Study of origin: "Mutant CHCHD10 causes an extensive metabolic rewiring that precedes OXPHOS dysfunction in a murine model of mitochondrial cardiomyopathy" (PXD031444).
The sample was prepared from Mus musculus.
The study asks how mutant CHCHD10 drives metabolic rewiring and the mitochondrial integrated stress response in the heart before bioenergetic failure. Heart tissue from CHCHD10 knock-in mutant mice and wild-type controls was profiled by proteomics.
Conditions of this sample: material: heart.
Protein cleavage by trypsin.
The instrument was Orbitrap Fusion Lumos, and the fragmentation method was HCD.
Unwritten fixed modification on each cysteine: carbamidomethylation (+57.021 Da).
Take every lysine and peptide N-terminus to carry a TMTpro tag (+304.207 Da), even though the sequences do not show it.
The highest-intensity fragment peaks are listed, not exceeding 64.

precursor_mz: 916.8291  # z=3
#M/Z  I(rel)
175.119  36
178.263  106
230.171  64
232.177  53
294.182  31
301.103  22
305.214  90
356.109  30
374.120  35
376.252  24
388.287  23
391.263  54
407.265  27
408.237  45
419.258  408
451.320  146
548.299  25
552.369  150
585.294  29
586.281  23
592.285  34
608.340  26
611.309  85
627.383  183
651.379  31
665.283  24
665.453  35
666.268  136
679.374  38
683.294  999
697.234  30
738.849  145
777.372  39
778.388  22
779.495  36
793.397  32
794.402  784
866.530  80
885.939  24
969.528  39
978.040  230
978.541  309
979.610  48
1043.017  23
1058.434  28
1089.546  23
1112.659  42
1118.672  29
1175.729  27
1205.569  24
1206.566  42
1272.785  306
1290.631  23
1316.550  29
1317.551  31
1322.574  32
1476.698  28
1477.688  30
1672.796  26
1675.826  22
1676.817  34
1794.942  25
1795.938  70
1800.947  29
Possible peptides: {"NPYDPPGRCDPPVISNITK": 0.99}
Chemical formula: C109[13C]14H196N28[15N]4O36S
Calculated mass: 2747.4562 Da
Precursor error: +3.4 ppm
Matched intensity: 72%
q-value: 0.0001
Observed mass: 2747.465 Da
Order taken from the database: P2-Y3, P5-D10, P12-V13
Assigned peaks: 294.182 -> int PPV; 305.214 -> intact tag; 391.263 -> a1; 407.265 -> int PPVI; 408.237 -> int PPGR; 419.258 -> b1; 451.320 -> y1; 552.369 -> y2; 608.340 -> int PPVISN; 651.379 -> a3; 665.453 -> y3; 679.374 -> b3; 683.294 -> int PPGRCD; 738.849 -> b10^2; 777.372 -> b4-NH3; 779.495 -> y4; 794.402 -> b4; 866.530 -> y5; 969.528 -> y15-NH3^2; 978.040 -> y15^2; 978.541 -> y15^2 M+1; 979.610 -> y6; 1175.729 -> y8; 1272.785 -> y9; 1476.698 -> b10